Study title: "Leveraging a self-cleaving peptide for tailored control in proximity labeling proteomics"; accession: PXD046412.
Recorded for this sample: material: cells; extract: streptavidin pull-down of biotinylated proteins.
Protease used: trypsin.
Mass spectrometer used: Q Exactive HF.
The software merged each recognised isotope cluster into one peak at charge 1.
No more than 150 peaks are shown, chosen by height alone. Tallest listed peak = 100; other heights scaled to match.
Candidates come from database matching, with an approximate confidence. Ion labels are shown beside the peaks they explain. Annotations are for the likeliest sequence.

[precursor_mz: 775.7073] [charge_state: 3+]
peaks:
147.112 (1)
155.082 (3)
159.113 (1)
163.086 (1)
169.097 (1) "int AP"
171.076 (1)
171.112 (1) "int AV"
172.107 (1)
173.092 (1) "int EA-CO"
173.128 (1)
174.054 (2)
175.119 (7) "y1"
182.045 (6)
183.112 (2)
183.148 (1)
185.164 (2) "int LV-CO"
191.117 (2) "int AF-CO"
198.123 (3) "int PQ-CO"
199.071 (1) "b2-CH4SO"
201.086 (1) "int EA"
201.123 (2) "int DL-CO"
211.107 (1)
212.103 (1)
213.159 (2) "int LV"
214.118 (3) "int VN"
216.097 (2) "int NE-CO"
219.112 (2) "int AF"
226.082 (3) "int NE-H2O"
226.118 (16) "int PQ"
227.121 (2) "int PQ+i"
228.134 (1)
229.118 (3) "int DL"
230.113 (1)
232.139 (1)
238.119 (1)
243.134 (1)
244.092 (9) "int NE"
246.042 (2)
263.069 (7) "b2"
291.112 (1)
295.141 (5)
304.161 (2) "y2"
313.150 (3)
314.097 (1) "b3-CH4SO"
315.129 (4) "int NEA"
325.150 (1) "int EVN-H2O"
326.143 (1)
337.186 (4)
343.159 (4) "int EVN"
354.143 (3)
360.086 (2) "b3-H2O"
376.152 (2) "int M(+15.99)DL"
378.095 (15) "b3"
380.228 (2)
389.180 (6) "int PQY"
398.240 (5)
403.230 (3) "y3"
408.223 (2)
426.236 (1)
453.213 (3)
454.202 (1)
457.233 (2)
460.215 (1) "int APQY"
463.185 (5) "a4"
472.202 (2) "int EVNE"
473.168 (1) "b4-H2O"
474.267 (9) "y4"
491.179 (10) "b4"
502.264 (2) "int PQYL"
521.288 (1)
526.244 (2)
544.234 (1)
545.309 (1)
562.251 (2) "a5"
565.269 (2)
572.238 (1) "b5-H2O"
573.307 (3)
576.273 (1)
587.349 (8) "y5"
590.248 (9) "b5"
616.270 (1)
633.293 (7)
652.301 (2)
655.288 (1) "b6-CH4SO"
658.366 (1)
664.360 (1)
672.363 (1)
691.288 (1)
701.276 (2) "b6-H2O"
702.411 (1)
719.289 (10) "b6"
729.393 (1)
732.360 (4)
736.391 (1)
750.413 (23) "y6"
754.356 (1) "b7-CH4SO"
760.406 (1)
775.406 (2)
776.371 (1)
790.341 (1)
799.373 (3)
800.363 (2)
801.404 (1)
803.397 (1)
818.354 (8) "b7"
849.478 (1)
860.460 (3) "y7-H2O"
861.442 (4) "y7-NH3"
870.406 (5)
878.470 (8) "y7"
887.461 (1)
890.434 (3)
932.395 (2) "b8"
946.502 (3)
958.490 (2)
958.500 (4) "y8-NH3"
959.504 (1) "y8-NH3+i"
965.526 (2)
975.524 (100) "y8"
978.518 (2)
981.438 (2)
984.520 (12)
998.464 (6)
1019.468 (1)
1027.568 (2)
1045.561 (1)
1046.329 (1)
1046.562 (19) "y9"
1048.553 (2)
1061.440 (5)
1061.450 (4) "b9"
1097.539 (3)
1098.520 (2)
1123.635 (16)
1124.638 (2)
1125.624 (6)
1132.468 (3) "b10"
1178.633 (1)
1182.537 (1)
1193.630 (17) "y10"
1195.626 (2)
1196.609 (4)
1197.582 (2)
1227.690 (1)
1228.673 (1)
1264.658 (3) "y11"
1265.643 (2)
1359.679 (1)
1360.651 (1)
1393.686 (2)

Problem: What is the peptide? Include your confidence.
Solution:
1. DM(+15.99)DLVEVNEAFAPQYLAVER, probability 99%

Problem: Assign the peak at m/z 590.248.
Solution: At m/z 590.248: b5, corresponding to the first 5 residues (DMDLV), charge 1+.

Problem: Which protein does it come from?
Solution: 3-ketoacyl-CoA thiolase, mitochondrial (ACAA2, P42765), residues 313 to 332.

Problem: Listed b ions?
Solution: b2, b3, b4, b5, b6, b7, b8, b9 and b10.

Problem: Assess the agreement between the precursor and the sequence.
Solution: Calc. m/z 775.7071, error +0.3 ppm.